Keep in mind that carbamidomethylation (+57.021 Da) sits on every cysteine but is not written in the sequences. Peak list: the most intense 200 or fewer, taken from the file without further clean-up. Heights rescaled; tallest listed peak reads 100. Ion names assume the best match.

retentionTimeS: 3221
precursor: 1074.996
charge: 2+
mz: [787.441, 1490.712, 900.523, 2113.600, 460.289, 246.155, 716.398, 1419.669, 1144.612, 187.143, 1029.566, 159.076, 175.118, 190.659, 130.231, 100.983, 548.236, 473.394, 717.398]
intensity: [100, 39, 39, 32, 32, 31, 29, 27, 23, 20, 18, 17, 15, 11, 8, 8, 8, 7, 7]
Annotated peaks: y1 +R at 175.118 | y2 +A at 246.155 | y4 +TI at 460.289 | y6 +QQ at 716.398 | y7 +A at 787.441 | y8 +I at 900.523 | y9 +E at 1029.566 | y12 +M[Oxidation]EN at 1419.669 | y13 +A at 1490.712 | b2 +SA at 159.076 | y6 isotope at 717.398
Candidates:
- SAADEGQAM[Oxidation]ENEIAQQTIAR (confidence 99%)
Molecular formula: C85H141N27O36S; Monoisotopic mass: 2147.9753 Da; Taxon: Drosophila melanogaster

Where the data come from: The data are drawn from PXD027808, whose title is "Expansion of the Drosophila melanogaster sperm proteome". The sample derives from Drosophila melanogaster. Recorded for this sample: strain: w1118; material: sperm from seminal vesicles; time: 7 days old; medium: cornmeal medium. The peptides come from proteins digested with trypsin. Note that the instrument was Q Exactive.